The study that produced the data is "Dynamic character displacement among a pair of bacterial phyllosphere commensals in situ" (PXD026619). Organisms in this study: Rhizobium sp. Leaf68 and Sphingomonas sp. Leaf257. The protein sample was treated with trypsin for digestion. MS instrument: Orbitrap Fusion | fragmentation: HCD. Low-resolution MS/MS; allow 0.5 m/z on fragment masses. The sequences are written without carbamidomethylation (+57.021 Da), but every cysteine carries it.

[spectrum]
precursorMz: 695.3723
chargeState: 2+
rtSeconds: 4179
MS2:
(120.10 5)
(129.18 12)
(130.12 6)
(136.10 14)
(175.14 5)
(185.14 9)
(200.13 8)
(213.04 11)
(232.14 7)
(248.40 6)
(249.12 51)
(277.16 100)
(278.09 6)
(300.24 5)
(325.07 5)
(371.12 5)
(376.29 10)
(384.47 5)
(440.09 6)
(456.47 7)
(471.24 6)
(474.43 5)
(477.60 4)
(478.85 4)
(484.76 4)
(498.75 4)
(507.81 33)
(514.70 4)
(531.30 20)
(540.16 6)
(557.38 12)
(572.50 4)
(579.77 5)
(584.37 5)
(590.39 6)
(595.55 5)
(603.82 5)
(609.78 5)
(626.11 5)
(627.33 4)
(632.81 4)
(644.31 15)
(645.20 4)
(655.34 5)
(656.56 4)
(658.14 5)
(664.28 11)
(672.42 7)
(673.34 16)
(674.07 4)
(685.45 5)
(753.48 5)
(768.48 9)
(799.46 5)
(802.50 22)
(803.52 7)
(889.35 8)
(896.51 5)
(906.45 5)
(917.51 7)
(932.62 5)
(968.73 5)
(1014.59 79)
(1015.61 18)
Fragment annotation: 277.16: b2; 1014.59: y10; 249.12: a2; 507.81: y10²⁺; 802.50: y8; 531.30: y5; 1015.61: y10 isotope; 644.31: y6; 557.38: y11²⁺; 376.29: b3; 917.51: y9; 232.14: y2; 803.52: y8 isotope; 474.43: y4; 175.14: y1; 645.20: y6 isotope
Possible identities:
#1 YLVPDSAIGLEGR (99%)
Elemental formula: C62H100N16O20 | Precursor error: +0.0 ppm | Share of listed intensity explained: 58% | Bonds covered: 9 of 12 | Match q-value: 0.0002 | Order not shown by the fragments: Y1-L2, S6-A7, L10-E11